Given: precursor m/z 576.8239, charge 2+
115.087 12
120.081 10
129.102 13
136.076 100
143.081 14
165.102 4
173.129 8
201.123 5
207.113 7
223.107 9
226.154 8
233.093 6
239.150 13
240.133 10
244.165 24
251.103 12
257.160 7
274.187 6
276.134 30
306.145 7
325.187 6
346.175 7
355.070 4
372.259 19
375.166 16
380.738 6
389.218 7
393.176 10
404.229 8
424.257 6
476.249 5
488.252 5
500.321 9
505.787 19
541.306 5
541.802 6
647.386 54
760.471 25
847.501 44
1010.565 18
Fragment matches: {"244.17": "y2 +PK", "372.26": "y3 +K", "500.32": "y4 +Q", "647.39": "y5 +F", "760.47": "y6 +I", "380.74": "y6(2+)", "847.50": "y7 +S", "424.26": "y7(2+)", "1010.57": "y8 +Y", "505.79": "y8(2+)", "541.31": "y9(2+) +A", "143.08": "b2 +AA", "306.15": "b3 +Y", "393.18": "b4 +S", "129.10": "y1-18", "226.15": "y2-18", "375.17": "b4-18", "488.25": "b5-18", "115.09": "a2", "173.13": "int SI-28", "201.12": "int SI", "223.11": "int YS-28", "233.09": "int YS-18", "251.10": "int YS", "257.16": "int QK", "276.13": "int FQ", "389.22": "int IFQ", "404.23": "int FQK", "476.25": "int SIFQ", "120.08": "imm. F", "136.08": "imm. Y"}
Candidate: AAYSIFQKPK - near certain
Modifications: none; Chemical formula: C55H85N13O14; Calculated mass: 1151.6339 Da; Intensity explained: 89%; Protein match: Hydroxysteroid dehydrogenase-like protein 2 (HSDL2, Q6YN16); Taxon: Homo sapiens

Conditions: Origin (species): Homo sapiens. Fragmentation was carried out by HCD.